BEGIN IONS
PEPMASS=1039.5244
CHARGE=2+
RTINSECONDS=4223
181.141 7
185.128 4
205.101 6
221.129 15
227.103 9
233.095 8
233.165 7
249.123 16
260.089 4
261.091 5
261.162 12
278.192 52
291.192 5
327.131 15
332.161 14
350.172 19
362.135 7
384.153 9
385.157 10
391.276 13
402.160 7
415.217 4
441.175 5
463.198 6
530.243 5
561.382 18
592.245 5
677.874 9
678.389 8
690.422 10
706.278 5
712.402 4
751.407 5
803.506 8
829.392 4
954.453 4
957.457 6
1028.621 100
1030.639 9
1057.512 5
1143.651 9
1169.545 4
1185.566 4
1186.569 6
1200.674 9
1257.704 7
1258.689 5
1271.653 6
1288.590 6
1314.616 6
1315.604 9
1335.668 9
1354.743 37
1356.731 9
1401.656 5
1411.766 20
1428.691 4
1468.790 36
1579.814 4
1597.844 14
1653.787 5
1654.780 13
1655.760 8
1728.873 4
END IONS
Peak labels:
mz,ion
1028.621,y9
278.192,y2
1354.743,y13
1468.790,y15
1411.766,y14
350.172,b3
561.382,y5
249.123,b2
221.129,a2
327.131,internal-PGGD
332.161,b3-H2O
1597.844,y16
391.276,y3
261.162,y2-NH3
690.422,y6
677.874,y13++
1200.674,y11
1143.651,y10
233.095,internal-TM
803.506,y7
1257.704,y12
181.141,y1
205.101,internal-TM-CO
463.198,b4-H2O
261.091,internal-ME
592.245,b5-H2O
1579.814,y16-H2O
1728.873,y17
Rank 1: TFTMEGGPGGDPQLEGLIPR(+6.02)
Posterior probability: 99%
PTMs: a heavy SILAC label on R20
Monoisotopic mass: 2077.0246 Da
Precursor mass error: +4.7 ppm
Share of listed intensity explained: 68%
Bonds covered: 16 of 19
Protein's organism: Homo sapiens
Measured neutral mass: 2077.034 Da

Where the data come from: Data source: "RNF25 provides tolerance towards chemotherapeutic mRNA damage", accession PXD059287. Sample species: Homo sapiens. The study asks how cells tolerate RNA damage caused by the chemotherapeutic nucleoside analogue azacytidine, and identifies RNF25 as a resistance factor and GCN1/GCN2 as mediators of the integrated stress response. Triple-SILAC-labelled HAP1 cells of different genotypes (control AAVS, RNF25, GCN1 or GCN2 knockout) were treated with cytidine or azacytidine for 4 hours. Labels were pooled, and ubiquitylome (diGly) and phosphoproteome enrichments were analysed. Recorded for this sample: strain: HAP1; material: cells; dose: 5 µM; time: 4 hours; extract: diGly (ubiquitin remnant) peptide enrichment. Digested with trypsin. The spectra come from Q Exactive Plus, and fragmentation was by HCD.